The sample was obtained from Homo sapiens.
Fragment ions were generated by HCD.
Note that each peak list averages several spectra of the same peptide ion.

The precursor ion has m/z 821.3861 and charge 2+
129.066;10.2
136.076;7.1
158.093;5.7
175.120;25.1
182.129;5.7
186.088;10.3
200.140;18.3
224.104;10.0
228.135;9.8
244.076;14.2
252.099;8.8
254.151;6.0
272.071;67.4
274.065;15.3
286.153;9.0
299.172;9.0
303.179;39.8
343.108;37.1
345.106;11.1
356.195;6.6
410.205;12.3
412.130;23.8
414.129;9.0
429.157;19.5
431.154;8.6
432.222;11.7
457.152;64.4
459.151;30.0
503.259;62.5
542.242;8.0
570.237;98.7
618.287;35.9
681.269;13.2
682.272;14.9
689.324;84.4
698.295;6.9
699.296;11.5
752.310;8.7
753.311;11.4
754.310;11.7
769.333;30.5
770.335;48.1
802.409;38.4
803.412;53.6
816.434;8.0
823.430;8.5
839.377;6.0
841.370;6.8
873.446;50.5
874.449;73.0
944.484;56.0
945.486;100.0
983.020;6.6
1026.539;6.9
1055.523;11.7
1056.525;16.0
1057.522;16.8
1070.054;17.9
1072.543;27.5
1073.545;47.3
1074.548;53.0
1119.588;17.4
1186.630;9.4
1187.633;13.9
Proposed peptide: Q[Gln->pyro-Glu]C[Carbamidomethyl]ANLQAAIADAEQR [confident, 99%]
Modified residues: cyclisation to pyroglutamate on Q1 and carbamidomethylation on C2
Theoretical neutral mass: 1640.7577 Da
Intensity explained: 55%
Order not fixed by the main ion series: Q1-C2
Peak identities:
129.066;10.2 ?
136.076;7.1 ?
158.093;5.7 y1-NH3
175.120;25.1 y1
182.129;5.7 ?
186.088;10.3 int. AN
200.140;18.3 int. NL-CO
224.104;10.0 ?
228.135;9.8 int. NL
244.076;14.2 a2
252.099;8.8 ?
254.151;6.0 ?
272.071;67.4 b2
274.065;15.3 ?
286.153;9.0 y2-NH3
299.172;9.0 int. ANL
303.179;39.8 y2
343.108;37.1 b3
345.106;11.1 ?
356.195;6.6 int. NLQ
410.205;12.3 ?
412.130;23.8 ?
414.129;9.0 ?
429.157;19.5 a4
431.154;8.6 ?
432.222;11.7 y3
457.152;64.4 b4
459.151;30.0 ?
503.259;62.5 y4
542.242;8.0 a5
570.237;98.7 b5
618.287;35.9 y5
681.269;13.2 b6-NH3
682.272;14.9 ?
689.324;84.4 y6
698.295;6.9 b6
699.296;11.5 ?
752.310;8.7 b7-NH3
753.311;11.4 ?
754.310;11.7 ?
769.333;30.5 b7
770.335;48.1 ?
802.409;38.4 y7
803.412;53.6 ?
816.434;8.0 ?
823.430;8.5 ?
839.377;6.0 ?
841.370;6.8 ?
873.446;50.5 y8
874.449;73.0 ?
944.484;56.0 y9
945.486;100.0 ?
983.020;6.6 ?
1026.539;6.9 ?
1055.523;11.7 y10-NH3
1056.525;16.0 ?
1057.522;16.8 ?
1070.054;17.9 ?
1072.543;27.5 y10
1073.545;47.3 ?
1074.548;53.0 ?
1119.588;17.4 ?
1186.630;9.4 ?
1187.633;13.9 ?